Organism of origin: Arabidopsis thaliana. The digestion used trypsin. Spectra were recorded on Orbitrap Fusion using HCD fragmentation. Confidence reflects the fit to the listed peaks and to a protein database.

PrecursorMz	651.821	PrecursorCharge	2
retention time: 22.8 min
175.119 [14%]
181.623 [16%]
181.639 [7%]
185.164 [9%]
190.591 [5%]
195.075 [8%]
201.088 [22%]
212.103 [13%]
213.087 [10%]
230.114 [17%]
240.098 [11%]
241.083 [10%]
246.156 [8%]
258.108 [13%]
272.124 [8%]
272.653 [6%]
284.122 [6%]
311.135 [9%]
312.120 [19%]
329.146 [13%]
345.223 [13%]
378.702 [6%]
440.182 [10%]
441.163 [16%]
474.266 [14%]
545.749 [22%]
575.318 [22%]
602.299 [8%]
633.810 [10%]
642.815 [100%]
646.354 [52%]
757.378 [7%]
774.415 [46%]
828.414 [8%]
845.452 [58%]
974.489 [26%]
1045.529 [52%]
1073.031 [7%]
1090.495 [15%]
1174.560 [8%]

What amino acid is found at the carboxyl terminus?
Arginine (R)

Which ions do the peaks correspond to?
precursor-H2O++ (642.815); y8 (845.452); y6 (646.354); y10 (1045.529); y7 (774.415); y9 (974.489); y5 (575.318); int. EA (201.088); b3-NH3 (312.120); a2 (230.114); b4-NH3 (441.163); y1 (175.119); y4 (474.266); b2 (258.108); y3 (345.223); b3 (329.146); b2-H2O (240.098); b4-H2O (440.182); b2-NH3 (241.083); b3-H2O (311.135); y2 (246.156); int. AEA (272.124); y11 (1174.560); y8-NH3 (828.414); y7-NH3 (757.378); y7-H2O++ (378.702)

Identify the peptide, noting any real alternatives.
QEAEAQATEVAR, fairly high, 90%

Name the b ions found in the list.
b2 and b3.

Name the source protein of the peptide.
SH3 domain-containing protein 2 (SH3P2, Q8VWF1), residues 161 to 172.